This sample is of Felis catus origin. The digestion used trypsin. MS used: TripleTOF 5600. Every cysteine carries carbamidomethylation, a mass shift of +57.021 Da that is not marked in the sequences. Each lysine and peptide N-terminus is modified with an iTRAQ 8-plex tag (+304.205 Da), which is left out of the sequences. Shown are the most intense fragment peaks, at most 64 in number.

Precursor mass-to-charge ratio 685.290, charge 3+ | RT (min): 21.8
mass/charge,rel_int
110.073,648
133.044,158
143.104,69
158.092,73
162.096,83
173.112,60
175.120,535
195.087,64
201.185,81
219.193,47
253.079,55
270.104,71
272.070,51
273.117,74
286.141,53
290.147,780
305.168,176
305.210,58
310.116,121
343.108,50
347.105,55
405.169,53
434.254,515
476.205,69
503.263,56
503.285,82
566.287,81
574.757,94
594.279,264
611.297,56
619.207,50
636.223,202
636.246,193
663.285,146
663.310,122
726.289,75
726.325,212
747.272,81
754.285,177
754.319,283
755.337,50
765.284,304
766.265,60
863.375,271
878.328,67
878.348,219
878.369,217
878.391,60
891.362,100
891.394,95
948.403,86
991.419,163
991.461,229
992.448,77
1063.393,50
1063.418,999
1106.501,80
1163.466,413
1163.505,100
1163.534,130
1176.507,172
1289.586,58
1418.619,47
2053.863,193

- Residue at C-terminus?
  R, arginine.

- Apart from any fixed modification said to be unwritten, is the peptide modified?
  No reportable modification.

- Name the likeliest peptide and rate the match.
  ECCHGDLLECADDR
Assignment confidence: confident

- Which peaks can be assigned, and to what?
  175.120 → y1+ +R
290.147 → y2+ +D
405.169 → y3+ +D
476.205 → y4+ +A
636.246 → y5+ +C
765.284 → y6+ +E
878.369 → y7+ +L
991.461 → y8+ +L
1163.505 → y10+ +GD
434.254 → b1+ +E
594.279 → b2+ +C
754.319 → b3+ +C
891.362 → b4+ +H
948.403 → b5+ +G
1063.418 → b6+ +D
1176.507 → b7+ +L
1289.586 → b8+ +L
1418.619 → b9+ +E
158.092 → y1-NH3+
273.117 → y2-NH3+
619.207 → y5-NH3+
310.116 → y5-NH3++
747.272 → y6-H2O+
566.287 → a2+
726.325 → a3+
863.375 → a4+
2053.863 → p+
195.087 → internal HG
286.141 → internal GDL
347.105 → internal CAD
110.073 → imm(H)
133.044 → imm(C(cam))
305.210 → whole tag

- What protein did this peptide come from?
  Albumin (ALB, P49064), residues 268 to 281; the same sequence is also encoded elsewhere (other genes: 2).

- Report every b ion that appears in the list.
  b1, b2, b3, b4, b5, b6, b7, b8 and b9.

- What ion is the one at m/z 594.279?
  m/z: 594.279 | Ion: b2+ | Description: the first 2 residues (EC), charge 1+

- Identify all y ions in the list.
  y1, y2, y3, y4, y5, y6, y7, y8 and y10.